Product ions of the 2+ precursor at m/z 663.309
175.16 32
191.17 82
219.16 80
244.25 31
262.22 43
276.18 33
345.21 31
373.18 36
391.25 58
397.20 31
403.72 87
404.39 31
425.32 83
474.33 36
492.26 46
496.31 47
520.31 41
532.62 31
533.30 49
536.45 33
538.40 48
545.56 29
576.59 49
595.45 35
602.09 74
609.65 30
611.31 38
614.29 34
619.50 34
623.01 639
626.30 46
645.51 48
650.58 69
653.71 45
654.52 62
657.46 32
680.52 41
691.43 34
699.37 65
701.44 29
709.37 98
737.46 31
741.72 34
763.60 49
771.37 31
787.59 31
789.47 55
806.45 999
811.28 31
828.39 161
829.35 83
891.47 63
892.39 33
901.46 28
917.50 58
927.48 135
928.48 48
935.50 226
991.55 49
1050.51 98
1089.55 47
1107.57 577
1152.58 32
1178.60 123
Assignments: 175.16: y1, 262.22: y2, 425.32: y3, 538.40: y4, 709.37: y6, 806.45: y7, 403.72: y7^2, 935.50: y8, 1050.51: y9, 1107.57: y10, 1178.60: y11, 219.16: b2, 276.18: b3, 391.25: b4, 901.46: b9, 244.25: y2-H2O, 691.43: y6-H2O, 789.47: y7-NH3, 917.50: y8-H2O, 1089.55: y10-H2O, 373.18: b4-H2O, 771.37: b8-NH3, 191.17: a2, 492.26: a5
Best candidate: FAGDEPGNIYSR
P(correct): 99%
Lower-ranked matches: nothing close
Mods: none | Monoisotopic mass: 1324.6048 Da | Intensity explained: 55% | Residues whose order the peaks leave open: G7-N8

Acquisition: Sample conditions: run type: fraction series; organism: Candidatus Nanohaloarchaeum antarcticus with Halorubrum lacusprofundi (enrichment co-culture); material: cells (whole cell protein extract); extract: SDS-PAGE gel slice, in-gel trypsin digest; fraction: gel slice below 52 kDa. The protein sample was treated with trypsin for digestion. Acquired on Orbitrap Fusion Lumos. Low-resolution MS/MS; allow 0.5 m/z on fragment masses.